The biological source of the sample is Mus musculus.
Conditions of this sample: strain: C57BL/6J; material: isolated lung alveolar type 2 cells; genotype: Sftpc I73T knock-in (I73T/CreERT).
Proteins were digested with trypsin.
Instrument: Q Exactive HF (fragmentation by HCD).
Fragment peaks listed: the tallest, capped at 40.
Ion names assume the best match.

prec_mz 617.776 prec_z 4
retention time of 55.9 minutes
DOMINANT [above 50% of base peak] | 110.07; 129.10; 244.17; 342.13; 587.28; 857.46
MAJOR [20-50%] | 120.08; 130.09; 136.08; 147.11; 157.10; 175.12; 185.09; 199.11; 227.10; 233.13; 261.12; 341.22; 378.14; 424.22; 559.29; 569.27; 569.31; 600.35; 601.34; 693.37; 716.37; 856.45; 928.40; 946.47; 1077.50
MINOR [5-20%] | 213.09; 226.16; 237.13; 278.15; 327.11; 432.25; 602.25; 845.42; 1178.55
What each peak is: 587.28 -> b5-H2O, 342.13 -> internal PED, 129.10 -> y1-H2O, 110.07 -> immonium H, 244.17 -> y2, 147.11 -> y1, 233.13 -> internal PY-CO, 136.08 -> immonium Y, 946.47 -> y8, 716.37 -> y6, 157.10 -> internal PS-CO, 185.09 -> internal PS, 227.10 -> internal PE, 1077.50 -> y9, 569.31 -> y5, 130.09 -> y1-NH3, 199.11 -> internal TP, 928.40 -> b8-H2O, 261.12 -> internal PY, 120.08 -> immonium F, 424.22 -> b4-H2O, 602.25 -> internal PYPED, 845.42 -> y7, 1178.55 -> y10, 432.25 -> y4, 226.16 -> y2-H2O, 213.09 -> internal DP
Putative peptide: ESKPYPEDPSC[Carbamidomethyl]TMTEFHSTPK
Conf.: 0.90
Elemental formula: C106H158N26O38S2; Share of listed intensity explained: 73%; Backbone bonds with an ion: 9 of 20; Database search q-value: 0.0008; Order not fixed by the main ion series: E1-C11, S18-T19